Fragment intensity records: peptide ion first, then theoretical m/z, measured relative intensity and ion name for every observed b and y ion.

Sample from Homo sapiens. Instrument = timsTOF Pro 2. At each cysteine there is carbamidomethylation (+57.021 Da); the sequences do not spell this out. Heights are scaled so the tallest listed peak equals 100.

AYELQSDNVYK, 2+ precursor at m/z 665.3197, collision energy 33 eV
310.176 33 y_2
364.150 26 b_3
409.245 59 y_3
477.234 19 b_4
523.287 52 y_4
605.293 33 b_5
638.314 37 y_5
692.325 49 b_6
725.346 100 y_6
807.352 25 b_7
853.405 81 y_7
966.489 92 y_8
1020.463 25 b_9
1095.532 100 y_9
1183.527 19 b_10

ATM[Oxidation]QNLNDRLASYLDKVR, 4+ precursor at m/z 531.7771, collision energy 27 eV
315.700 79 y_5(2+)
476.267 84 y_8(2+)
517.309 94 y_4
610.859 100 y_10(2+)
630.393 81 y_5
668.373 78 y_11(2+)
725.394 60 y_12(2+)
781.936 48 y_13(2+)
793.457 46 y_6
838.958 67 y_14(2+)
880.489 50 y_7
902.987 14 y_15(2+)
951.526 47 y_8
1244.605 77 b_11

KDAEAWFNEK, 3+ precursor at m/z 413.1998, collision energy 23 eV
276.155 100 y_2
315.166 54 b_3
362.177 58 y_5(2+)
390.198 56 y_3
444.209 32 b_4
462.217 45 y_7(2+)
515.246 40 b_5
537.267 77 y_4
555.249 46 y_9(2+)
701.325 71 b_6
723.346 42 y_5
794.383 34 y_6
848.394 36 b_7

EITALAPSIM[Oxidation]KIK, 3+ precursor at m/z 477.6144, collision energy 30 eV
243.134 73 b_2
268.167 65 y_4(2+)
416.752 76 y_7(2+)
508.812 80 y_9(2+)
544.331 100 y_10(2+)
648.411 59 y_5
735.443 40 y_6
832.496 24 y_7
903.533 43 y_8
1016.617 55 y_9

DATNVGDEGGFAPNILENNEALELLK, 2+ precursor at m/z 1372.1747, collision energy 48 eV
615.408 41 y_5
686.445 100 y_6
815.487 82 y_7
859.343 42 b_9
916.364 79 b_10
1043.573 15 y_9
1063.433 30 b_11
1134.470 45 b_12
1172.616 56 y_10
1285.700 37 y_11
1345.566 69 b_14
1398.784 35 y_12
1458.650 70 b_15
1609.880 42 y_14

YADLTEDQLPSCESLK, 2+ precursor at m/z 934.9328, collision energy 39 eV
260.197 47 y_2
347.229 33 y_3
350.135 31 b_3
463.219 39 b_4
476.271 44 y_4
564.266 26 b_5
636.302 13 y_5
693.309 22 b_6
723.334 21 y_6
820.387 100 y_7
933.471 28 y_8
936.395 30 b_8
1049.479 34 b_9
1061.530 15 y_9
1176.557 22 y_10
1305.599 7 y_11
1634.758 22 y_14